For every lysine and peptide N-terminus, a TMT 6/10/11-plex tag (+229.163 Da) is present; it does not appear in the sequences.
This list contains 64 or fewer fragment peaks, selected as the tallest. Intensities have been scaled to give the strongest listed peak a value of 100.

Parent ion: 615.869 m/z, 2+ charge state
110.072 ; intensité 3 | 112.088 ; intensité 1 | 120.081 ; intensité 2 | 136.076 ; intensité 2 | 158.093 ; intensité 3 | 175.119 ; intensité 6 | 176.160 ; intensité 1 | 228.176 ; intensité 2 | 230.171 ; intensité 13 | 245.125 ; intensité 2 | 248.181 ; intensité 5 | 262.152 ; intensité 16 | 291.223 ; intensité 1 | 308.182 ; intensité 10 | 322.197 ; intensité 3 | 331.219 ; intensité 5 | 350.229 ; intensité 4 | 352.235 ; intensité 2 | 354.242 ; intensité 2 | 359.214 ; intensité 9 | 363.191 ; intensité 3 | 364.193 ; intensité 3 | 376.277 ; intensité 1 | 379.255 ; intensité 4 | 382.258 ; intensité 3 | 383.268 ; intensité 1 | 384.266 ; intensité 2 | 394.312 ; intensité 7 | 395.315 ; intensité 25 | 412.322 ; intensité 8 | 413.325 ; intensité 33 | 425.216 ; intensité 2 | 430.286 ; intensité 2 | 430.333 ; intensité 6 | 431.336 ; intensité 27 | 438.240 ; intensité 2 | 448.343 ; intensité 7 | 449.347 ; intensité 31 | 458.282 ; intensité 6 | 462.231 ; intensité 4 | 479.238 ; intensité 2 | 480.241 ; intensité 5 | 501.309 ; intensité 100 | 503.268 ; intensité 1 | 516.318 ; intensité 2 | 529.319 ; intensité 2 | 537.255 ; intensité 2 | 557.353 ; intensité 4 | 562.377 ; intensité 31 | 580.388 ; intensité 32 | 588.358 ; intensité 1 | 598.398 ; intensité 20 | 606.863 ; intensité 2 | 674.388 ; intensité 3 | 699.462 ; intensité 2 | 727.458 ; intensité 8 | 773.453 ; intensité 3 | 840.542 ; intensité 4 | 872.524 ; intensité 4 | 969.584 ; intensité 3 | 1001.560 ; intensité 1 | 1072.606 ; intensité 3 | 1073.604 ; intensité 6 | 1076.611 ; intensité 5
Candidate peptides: {"EVVGIIESR": 0.99}
Mods: only the fixed ones
Matched intensity: 18%
Bond coverage: 7 of 8
Taxon: Homo sapiens
Measured neutral mass: 1229.723 Da
Cleavage: one end was not made by the enzyme
Order taken from the database: G4-I5
Assigned peaks:
175.119 → y(1)
262.152 → y(2)
674.388 → y(6)
773.453 → y(7)
872.524 → y(8)
359.214 → b(1)
458.282 → b(2)
557.353 → b(3)
727.458 → b(5)
840.542 → b(6)
969.584 → b(7)
158.093 → y(1)-NH3
245.125 → y(2)-NH3
331.219 → a(1)
430.286 → a(2)
699.462 → a(5)
606.863 → parent-H2O^2+
112.088 → R-NH3 immonium
230.171 → whole tag

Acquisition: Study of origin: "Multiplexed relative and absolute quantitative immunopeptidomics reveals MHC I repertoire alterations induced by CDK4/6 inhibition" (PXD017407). organism=Homo sapiens. Sample conditions: strain: SK-MEL-28; material: cultured cells; extract: MHC class I immunoprecipitated peptides. Peptides were produced with trypsin as the protease. Spectra from Q Exactive HF, fragmentation method HCD.